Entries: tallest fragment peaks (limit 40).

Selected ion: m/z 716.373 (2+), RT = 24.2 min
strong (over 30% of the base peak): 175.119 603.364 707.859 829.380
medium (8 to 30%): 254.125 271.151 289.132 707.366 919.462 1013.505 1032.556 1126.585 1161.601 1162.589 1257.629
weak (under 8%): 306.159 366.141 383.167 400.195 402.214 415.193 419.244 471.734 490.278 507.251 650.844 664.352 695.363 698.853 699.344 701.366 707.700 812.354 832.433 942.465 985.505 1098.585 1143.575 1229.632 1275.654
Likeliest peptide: NRELSNDLAIMR
Assignment confidence: high
Modified residues: none; Bond coverage: 9 of 11; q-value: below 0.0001; Protein match: Glycoside hydrolase family 57 (Amuc_1868, B2UN71); Taxon: Akkermansia muciniphila; Precursor neutral mass: 1430.731 Da; Stretches of unproven order: N1-R2, N6-D7
Assignments: 175.119 is y1, 306.159 is y2, 419.244 is y3, 490.278 is y4, 603.364 is y5, 832.433 is y7, 919.462 is y8, 1032.556 is y9, 1161.601 is y10, 271.151 is b2, 400.195 is b3, 829.380 is b7, 415.193 is b7²⁺, 942.465 is b8, 471.734 is b8²⁺, 1013.505 is b9, 507.251 is b9²⁺, 1126.585 is b10, 1257.629 is b11, 289.132 is y2-NH3, 402.214 is y3-NH3, 701.366 is y6-NH3, 1143.575 is y10-H2O, 650.844 is y11-NH3²⁺, 254.125 is b2-NH3, 383.167 is b3-NH3, 812.354 is b7-NH3, 985.505 is a9, 1098.585 is a10, 1229.632 is a11, 707.366 is prec-H2O²⁺, 707.859 is prec-NH3²⁺

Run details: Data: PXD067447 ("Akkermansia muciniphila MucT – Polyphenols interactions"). Sample source (organism): Akkermansia muciniphila ATCC BAA-835. The sample: strain: MucT (ATCC BAA-835); material: cells; medium: basal medium; treatment: vehicle control; time: 21 h. Digestion of the proteins employed trypsin. The mass spectrometer used was Orbitrap Exploris 480, with HCD as the fragmentation method.